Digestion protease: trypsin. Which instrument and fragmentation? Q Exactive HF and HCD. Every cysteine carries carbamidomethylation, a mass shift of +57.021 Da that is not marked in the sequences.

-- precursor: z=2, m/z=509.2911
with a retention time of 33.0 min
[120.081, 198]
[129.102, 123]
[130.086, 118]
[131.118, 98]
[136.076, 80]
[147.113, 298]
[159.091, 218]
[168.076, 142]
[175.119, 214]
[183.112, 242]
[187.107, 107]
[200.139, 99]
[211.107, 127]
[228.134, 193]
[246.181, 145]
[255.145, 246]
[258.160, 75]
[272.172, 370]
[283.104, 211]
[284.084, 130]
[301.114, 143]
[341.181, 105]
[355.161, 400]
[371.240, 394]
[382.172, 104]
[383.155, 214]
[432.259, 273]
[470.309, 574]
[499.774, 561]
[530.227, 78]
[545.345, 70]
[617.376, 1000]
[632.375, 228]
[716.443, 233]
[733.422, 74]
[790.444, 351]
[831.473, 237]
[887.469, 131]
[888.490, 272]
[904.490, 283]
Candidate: LNGTSIWVK
Conf.: very strong, 99%
PTMs: none; Elemental formula: C47H76N12O13; Matched intensity: 28%; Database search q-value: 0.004; Neutral mass: 1016.568 Da; Order not fixed by the main ion series: none
Fragment assignments: y1+ (147.113) | y2+ (246.181) | y3+ (432.259) | y4+ (545.345) | y5+ (632.375) | y6+ (733.422) | y7+ (790.444) | y8+ (904.490) | b2+ (228.134) | y1-H2O+ (129.102) | y1-NH3+ (130.086) | b2-NH3+ (211.107) | a2+ (200.139) | imm. W (159.091)